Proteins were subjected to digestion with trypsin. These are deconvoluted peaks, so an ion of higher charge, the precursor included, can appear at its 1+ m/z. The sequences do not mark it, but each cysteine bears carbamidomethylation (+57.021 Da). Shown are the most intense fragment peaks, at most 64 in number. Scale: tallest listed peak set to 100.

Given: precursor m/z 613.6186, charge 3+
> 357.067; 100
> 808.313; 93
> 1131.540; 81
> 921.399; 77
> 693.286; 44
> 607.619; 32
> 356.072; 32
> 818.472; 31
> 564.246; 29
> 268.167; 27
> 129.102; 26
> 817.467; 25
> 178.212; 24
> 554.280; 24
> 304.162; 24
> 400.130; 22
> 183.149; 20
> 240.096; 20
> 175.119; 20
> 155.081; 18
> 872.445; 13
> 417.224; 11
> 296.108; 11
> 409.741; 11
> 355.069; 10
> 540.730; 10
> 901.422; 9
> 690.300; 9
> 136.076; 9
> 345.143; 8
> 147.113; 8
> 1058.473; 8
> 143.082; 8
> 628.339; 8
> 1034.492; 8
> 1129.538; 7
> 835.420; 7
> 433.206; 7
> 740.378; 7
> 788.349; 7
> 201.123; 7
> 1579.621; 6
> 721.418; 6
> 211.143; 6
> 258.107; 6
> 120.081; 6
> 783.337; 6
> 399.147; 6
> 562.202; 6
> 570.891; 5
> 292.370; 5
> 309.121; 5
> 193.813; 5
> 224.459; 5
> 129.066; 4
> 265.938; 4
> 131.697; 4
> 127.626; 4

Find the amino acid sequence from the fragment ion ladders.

Converting the precursor at m/z 613.6186 (3+) to neutral mass gives 1837.834 Da.

y series, C-terminal residue first, counted from water plus a proton (19.018):
y1 175.119: +156.101 = R
y2 304.162: +129.043 = E
y3 433.206: +129.044 = E
y4 564.246: +131.040 = M
y5 693.286: +129.040 = E
y6 808.313: +115.027 = D
y7 921.399: +113.086 = L/I
y8 1034.492: +113.093 = L/I
y9 1131.540: +97.048 = P
Difference between MH+ and the last y ion: 707.30 = residues left unassigned

Combined: <707.30>PLLDEMEER. These steps give only the mass of each gap. Read L as L or I.

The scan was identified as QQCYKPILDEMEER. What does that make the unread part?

707.30 = QQC(cam)YK (calculated 707.306)
The peptide's calculated mass is 1837.834 Da.

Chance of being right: 0.99
Assigned peaks: Imm-Y at 136.076, y_1 at 175.119, int PI-CO at 183.149, int PI at 211.143, b_2-NH3 at 240.096, y_2 at 304.162, b_3-H2O at 399.147, b_3-NH3 at 400.130, y_3 at 433.206, b_4-H2O at 562.202, y_4 at 564.246, p-H2O³⁺ at 607.619, b_5-H2O at 690.300, y_5 at 693.286, b_6-NH3 at 788.349, y_6 at 808.313, b_7-NH3 at 901.422, y_7 at 921.399, y_8 at 1034.492, b_9-NH3 at 1129.538, y_9 at 1131.540